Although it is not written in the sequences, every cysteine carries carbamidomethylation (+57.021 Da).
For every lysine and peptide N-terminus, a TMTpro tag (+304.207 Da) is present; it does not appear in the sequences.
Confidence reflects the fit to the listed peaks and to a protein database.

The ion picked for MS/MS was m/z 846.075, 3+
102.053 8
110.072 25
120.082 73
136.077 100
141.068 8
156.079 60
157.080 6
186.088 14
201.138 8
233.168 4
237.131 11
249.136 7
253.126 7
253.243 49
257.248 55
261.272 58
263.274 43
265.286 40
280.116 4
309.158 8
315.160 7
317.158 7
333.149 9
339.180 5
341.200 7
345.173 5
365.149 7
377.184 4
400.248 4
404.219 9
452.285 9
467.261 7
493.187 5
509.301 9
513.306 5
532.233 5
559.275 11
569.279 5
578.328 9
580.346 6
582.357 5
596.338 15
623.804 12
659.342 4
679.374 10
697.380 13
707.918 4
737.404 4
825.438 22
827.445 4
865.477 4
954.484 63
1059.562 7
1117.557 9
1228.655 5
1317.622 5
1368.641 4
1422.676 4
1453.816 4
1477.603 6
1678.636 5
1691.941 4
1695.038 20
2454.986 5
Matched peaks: 156.08 -> y1; 253.13 -> y2; 467.26 -> y4; 580.35 -> y5; 1059.56 -> y9; 452.29 -> b1; 509.30 -> b2; 596.34 -> b3; 697.38 -> b4; 825.44 -> b5; 954.48 -> b6; 1117.56 -> b7; 1317.62 -> b9; 578.33 -> b3-H2O; 679.37 -> b4-H2O; 186.09 -> int GQ; 493.19 -> int CFGQ; 110.07 -> immonium H; 120.08 -> immonium F; 136.08 -> immonium Y
Best hit: FGSTQEYEACFGQFILTPH
Confidence: 99%
Elemental formula: C110[13C]7H167N25[15N]2O34S | Intensity explained: 49% | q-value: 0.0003 | Order taken from the database: E8-A9, F11-F14, L16-T17

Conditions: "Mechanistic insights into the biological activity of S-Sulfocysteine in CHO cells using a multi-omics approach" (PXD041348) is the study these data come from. Sample species: Cricetulus griseus. Cell pellets lysed in RIPA, reduced/alkylated, on-bead trypsin digestion (KingFisher), TMTpro 16plex labeling, mixed, high-pH reversed-phase fractionation; nanoLC on Aurora C18 column with timsTOF Pro in DDA-PASEF positive mode. Recorded for this sample: run type: fraction series; strain: CHO-K1 GS; material: cells; extract: tryptic peptides, high pH reversed-phase fraction; fraction: fraction 3. Proteins were proteolysed with trypsin. Source instrument: timsTOF Pro.